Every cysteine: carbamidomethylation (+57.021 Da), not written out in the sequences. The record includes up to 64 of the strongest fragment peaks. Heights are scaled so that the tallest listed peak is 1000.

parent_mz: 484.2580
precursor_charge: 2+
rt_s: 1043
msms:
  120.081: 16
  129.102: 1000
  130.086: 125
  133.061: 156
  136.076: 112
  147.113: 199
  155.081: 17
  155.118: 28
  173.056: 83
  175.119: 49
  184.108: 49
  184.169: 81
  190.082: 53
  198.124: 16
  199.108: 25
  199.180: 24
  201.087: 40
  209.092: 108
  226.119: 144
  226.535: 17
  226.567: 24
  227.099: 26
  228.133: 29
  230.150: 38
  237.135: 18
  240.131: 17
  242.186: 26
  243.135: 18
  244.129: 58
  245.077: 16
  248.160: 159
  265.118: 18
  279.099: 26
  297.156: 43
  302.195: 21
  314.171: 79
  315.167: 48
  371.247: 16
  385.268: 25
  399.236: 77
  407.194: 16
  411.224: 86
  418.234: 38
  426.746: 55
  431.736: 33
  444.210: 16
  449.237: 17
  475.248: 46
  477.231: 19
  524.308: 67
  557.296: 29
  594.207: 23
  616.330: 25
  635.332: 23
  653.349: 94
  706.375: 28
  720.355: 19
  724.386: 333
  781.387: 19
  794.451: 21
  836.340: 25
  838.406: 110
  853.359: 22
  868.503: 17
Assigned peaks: y1-18 (129.102) | y6 (724.386) | y1 (147.113) | y2 (248.160) | b2-18 (226.119) | y1-17 (130.086) | imm Y (136.076) | y5 (653.349) | y3 (411.224) | int(AEL) (314.171) | y4 (524.308) | b2 (244.129) | y7^2 (426.746) | b3 (315.167) | p-18^2 (475.248) | b3-18 (297.156) | int(AE) (201.087) | y7-17^2 (418.234) | y2-18 (230.150) | b5 (557.296) | y6-18 (706.375) | b6 (720.355) | int(AELY) (477.231) | int(YT) (265.118) | int(EL) (243.135) | b4 (444.210)
Ranked matches: {"DKAELYTK": "secure"}
Elemental formula: C43H70N10O15
Calculated mass: 966.5022 Da
Matched intensity: 68%
Bond coverage: 7 of 7
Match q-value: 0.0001
Taxon: Fervidobacterium pennivorans
Observed mass: 966.501 Da

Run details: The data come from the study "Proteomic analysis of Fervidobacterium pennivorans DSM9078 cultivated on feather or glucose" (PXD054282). The material is from Fervidobacterium pennivorans DSM 9078. Experimental condition: strain: DSM 9078; genome: CP003260. The enzyme used for digestion was trypsin. The instrument in this experiment was Orbitrap Exploris 480.